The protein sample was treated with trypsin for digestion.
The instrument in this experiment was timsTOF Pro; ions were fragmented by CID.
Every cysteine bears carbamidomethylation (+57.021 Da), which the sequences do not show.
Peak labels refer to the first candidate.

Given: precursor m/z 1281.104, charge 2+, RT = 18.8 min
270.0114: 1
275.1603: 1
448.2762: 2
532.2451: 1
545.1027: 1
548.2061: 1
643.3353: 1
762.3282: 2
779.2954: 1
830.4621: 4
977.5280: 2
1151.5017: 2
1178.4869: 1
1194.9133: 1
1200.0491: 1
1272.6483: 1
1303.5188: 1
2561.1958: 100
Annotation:
m/z 448.28: y4
m/z 762.33: b8
m/z 830.46: y8
m/z 977.53: y9
Assignment: NAFGDGLSQSAEGTFTFPADVTTVK via the M+1 peak
ID confidence: 0.25
Not ruled out: NAFGDGLSQ[+0.9840]SAEGTFTFPADVTTVK (prob. 0.20); N[+0.9840]AFGDGLSQSAEGTFTFPADVTTVK (prob. 0.10)
Neutral mass: 2560.193 Da (M+1 peak)